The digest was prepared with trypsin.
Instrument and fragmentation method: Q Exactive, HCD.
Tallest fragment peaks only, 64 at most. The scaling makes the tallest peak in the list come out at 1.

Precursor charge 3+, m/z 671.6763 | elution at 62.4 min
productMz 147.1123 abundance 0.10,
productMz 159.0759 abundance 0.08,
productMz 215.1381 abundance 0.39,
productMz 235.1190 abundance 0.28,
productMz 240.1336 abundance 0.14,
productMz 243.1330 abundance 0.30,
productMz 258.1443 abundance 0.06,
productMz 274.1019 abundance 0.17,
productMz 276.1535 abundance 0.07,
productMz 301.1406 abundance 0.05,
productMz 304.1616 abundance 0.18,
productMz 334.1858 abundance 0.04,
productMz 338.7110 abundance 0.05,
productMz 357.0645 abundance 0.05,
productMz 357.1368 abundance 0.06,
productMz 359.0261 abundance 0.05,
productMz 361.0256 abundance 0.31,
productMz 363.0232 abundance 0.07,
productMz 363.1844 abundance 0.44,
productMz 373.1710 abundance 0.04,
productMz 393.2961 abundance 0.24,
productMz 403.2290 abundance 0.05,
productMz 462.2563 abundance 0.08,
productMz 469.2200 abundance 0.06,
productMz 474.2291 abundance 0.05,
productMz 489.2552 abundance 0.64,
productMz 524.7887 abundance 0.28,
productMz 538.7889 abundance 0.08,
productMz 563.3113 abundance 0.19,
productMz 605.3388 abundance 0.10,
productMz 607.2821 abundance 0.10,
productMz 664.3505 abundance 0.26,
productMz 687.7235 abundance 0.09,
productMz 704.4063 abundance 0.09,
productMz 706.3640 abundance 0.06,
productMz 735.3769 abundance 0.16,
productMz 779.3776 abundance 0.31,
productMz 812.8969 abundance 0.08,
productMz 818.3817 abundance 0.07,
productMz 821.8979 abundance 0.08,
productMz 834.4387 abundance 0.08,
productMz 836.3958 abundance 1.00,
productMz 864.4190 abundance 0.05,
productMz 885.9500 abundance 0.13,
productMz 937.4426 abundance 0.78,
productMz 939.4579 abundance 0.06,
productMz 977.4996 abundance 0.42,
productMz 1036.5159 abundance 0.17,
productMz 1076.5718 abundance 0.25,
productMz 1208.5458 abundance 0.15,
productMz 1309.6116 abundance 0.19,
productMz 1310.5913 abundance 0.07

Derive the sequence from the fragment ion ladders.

The precursor sits at m/z 671.6763 with charge 3+, so the neutral mass is 2012.007 Da.

Stepping through the y ions from the C-terminus, beginning from water plus a proton (19.018):
y1 147.1123: +128.0945 = K
y2 276.1535: +129.0412 = E
y3 363.1844: +87.0309 = S
y4 462.2563: +99.0719 = V
y6 664.3505: +202.0942 = perhaps A + M, or C + V, or T + T (order unknown)
y7 779.3776: +115.0271 = D
y8 836.3958: +57.0182 = G
y9 937.4426: +101.0468 = T
y10 1036.5159: +99.0733 = V
y12 1208.5458: +172.0299 = perhaps D + G (order unknown)
y13 1309.6116: +101.0658 = T
Delta mass, final y ion to intact peptide (MH+): 703.40 = an unassigned stretch

b ions, from the N-terminus, starting at a proton (1.007):
b2 243.1330: +242.1257 = perhaps E + L/I, or K + N (order unknown)
b 605.3388: +362.2058 = an unassigned stretch
b 704.4063: +99.0675 = V
b 977.4996: +273.0933 = perhaps S + W (order unknown)
b 1076.5718: +99.0722 = V

These singly charged ions give only part of the sequence: [242.1257][362.2058]VT[172.0299]VTGD[202.0942]VSEK.

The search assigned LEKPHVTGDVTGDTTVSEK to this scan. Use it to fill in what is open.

- LE: calculated 242.127, observed 242.1257
- KPH: calculated 362.207, observed 362.2058
- GD: calculated 172.048, observed 172.0299
- TT: calculated 202.095, observed 202.0942
The whole peptide comes to 2012.006 Da, against 2012.007 measured.

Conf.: firm
Identified fragments: y8 836.3958, y9 937.4426, b9 2+ 489.2552, y3 363.1844, b9 977.4996, a2 215.1381, y7 779.3776, b2 243.1330, internal PH 235.1190, y6 664.3505, b10 1076.5718, y13 1309.6116, y10 1036.5159, internal TGD 274.1019, y12 1208.5458, y17 2+ 885.9500, b5 605.3388, internal PHVTGD 607.2821, y1 147.1123, b6 704.4063, y16 2+ 821.8979, y4 462.2563, y16-H2O 2+ 812.8969, b10 2+ 538.7889, internal TG 159.0759, y2 276.1535, y8-H2O 818.3817, y2-H2O 258.1443, y9 2+ 469.2200, b7 2+ 403.2290, internal PHV 334.1858, internal VTGD 373.1710